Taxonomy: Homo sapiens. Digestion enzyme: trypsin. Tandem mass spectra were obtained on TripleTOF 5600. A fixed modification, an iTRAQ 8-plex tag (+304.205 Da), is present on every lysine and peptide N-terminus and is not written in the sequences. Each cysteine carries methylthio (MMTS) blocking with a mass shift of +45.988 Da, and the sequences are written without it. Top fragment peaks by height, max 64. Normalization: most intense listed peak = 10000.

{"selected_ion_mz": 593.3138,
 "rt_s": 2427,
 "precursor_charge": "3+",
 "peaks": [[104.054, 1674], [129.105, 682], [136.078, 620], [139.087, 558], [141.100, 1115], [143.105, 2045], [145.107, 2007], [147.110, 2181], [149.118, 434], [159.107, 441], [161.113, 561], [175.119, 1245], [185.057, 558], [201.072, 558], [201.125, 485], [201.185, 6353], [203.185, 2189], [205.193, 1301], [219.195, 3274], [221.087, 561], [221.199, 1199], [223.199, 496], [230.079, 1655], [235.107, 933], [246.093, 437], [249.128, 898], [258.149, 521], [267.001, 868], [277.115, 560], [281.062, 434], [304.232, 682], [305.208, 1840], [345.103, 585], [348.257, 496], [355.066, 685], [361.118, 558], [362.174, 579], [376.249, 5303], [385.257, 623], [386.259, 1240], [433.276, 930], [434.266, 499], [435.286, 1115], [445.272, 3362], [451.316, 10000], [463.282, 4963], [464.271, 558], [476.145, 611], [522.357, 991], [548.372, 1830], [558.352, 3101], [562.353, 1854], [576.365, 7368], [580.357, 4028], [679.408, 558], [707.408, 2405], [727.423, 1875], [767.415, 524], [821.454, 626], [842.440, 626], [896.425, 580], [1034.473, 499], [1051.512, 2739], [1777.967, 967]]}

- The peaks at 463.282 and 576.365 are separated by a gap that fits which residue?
  Gap 113.083: leucine or isoleucine (L/I), residue mass 113.084.

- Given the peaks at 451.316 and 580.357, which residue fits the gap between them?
  With a residue mass of 129.043, glutamate (E) matches the gap of 129.041.

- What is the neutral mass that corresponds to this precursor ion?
  Neutral mass = 3 × (m/z − 1.00728) = 1776.920 Da.

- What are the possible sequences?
  ASLMNDDFEK 0.99

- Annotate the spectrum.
  451.316 [y1], 576.365 [b3], 376.249 [b1], 463.282 [b2], 580.357 [y2], 445.272 [b2-18], 558.352 [b3-18], 1051.512 [b7], 707.408 [b4], 727.423 [y3], 562.353 [y2-18], 548.372 [a3], 104.054 [immonium M], 230.079 [ND internal], 435.286 [a2], 821.454 [b5], 842.440 [y4], 476.145 [MNDD internal], 345.103 [NDD internal], 277.115 [FE internal], 361.118 [MND internal], 679.408 [a4], 1034.473 [b7-17], 348.257 [a1], 201.125 [SL internal], 246.093 [MN internal]